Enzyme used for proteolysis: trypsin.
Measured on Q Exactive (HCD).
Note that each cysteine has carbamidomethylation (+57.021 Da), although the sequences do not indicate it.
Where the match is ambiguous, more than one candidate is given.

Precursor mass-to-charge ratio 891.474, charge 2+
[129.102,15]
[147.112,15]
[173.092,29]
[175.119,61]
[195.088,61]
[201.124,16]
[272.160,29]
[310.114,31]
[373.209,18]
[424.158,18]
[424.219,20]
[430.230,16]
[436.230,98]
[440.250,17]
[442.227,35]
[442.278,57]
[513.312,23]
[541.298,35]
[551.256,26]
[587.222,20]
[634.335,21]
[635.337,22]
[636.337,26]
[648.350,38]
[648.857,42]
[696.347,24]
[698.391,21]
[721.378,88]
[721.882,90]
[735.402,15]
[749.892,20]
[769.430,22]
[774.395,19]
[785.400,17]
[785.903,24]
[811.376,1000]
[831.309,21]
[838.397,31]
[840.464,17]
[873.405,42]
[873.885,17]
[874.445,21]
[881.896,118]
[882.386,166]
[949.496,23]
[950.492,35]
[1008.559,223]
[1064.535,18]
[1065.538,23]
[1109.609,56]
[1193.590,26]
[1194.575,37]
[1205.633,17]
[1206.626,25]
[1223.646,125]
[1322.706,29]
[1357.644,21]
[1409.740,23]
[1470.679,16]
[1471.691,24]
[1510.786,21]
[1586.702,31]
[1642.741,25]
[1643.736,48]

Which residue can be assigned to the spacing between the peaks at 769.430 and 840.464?
Spacing 71.034 -> alanine (A), residue mass 71.037.

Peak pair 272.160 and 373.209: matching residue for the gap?
The step is 101.049; threonine (T) has residue mass 101.048 and matches it.

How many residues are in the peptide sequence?
19 residues.

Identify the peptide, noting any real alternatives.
{"TAVTSVNTPAAANAAPVAR": "secure"}

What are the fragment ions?
173.092 b2, 175.119 y1, 272.160 b3, 373.209 b4, 442.227 b5-18, 442.278 y4, 513.312 y5, 541.298 b6-18, 698.391 y7, 769.430 y8, 774.395 b8, 840.464 y9, 1008.559 y11, 1109.609 y12, 1205.633 y13-18, 1206.626 y13-17, 1223.646 y13, 1322.706 y14, 1409.740 y15, 1510.786 y16

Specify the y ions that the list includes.
y1, y4, y5, y7, y8, y9, y11, y12, y13, y14, y15 and y16.